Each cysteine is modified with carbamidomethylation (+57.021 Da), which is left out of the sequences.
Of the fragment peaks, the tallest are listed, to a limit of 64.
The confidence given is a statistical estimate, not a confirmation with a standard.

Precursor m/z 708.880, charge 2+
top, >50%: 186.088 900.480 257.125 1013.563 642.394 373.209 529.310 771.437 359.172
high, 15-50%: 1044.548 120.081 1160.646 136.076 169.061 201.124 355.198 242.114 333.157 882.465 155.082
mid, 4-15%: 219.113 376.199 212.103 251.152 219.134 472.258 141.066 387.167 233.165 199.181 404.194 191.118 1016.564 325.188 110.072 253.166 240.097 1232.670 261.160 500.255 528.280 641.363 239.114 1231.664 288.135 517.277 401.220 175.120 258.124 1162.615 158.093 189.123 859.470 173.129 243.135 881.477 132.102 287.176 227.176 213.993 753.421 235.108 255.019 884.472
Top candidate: ANAFLEELRPGSL
P(correct): 99%
Mods: none | Formula: C63H101N17O20 | Matched intensity: 77% | Bond coverage: 10 of 12 | Precursor neutral mass: 1415.745 Da
Labelled peaks:
* 120.08 = immonium F
* 132.10 = y1
* 155.08 = int PG
* 158.09 = a2
* 169.06 = b2-17
* 186.09 = b2
* 191.12 = int AF-28
* 201.12 = y2-18
* 219.11 = int AF
* 219.13 = y2
* 233.17 = int FL-28
* 239.11 = b3-18
* 240.10 = b3-17
* 242.11 = int PGS
* 243.14 = int LE
* 257.13 = b3
* 261.16 = int FL
* 333.16 = int NAF
* 355.20 = y4-18
* 373.21 = y4
* 376.20 = a4
* 387.17 = b4-17
* 404.19 = b4
* 500.26 = b5-17
* 517.28 = b5
* 528.28 = int EELR
* 529.31 = y5
* 642.39 = y6
* 753.42 = y7-18
* 771.44 = y7
* 882.47 = y8-18
* 900.48 = y8
* 1013.56 = y9
* 1044.55 = b9
* 1231.66 = y11
* 1232.67 = y11 iso1

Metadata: Biological source: Homo sapiens. How were the ions fragmented? By HCD.